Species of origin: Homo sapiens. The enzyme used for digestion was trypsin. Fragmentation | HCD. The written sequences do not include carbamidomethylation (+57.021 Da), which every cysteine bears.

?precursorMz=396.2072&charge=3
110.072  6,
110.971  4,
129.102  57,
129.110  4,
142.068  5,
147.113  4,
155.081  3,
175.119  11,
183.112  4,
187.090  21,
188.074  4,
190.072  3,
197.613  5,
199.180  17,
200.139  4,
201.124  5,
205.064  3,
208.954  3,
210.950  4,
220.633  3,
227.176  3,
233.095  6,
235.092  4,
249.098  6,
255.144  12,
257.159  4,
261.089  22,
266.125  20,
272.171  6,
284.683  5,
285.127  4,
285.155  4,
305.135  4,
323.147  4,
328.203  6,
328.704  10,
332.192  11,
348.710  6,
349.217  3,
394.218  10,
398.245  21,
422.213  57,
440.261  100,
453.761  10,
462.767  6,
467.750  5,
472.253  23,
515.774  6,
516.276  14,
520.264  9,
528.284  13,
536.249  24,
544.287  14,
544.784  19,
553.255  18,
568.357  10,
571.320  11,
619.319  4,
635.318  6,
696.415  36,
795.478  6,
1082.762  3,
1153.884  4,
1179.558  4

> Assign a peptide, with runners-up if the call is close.
MMEVGAKPAPR
Match confidence: confident
Lower-ranked matches: n/a

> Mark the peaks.
175.12: y1, 220.63: y4²⁺, 235.09: a2, 255.14: y2-NH3, 257.16: internal GAK, 272.17: y2, 284.68: y5²⁺, 348.71: y7²⁺, 398.25: y8²⁺, 440.26: y4, 453.76: y9-H2O²⁺, 462.77: y9²⁺, 528.28: y10²⁺, 568.36: y5, 696.42: y7, 795.48: y8

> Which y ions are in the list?
y1, y2, y4, y5, y7, y8, y9 and y10.

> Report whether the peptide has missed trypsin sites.
None were missed.

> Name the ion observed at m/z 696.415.
m/z 696.415: y7, the last 7 residues (GAKPAPR), charge 1+.

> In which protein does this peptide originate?
5-aminolevulinate synthase, non-specific, mitochondrial (ALAS1, P13196), residues 36 to 46.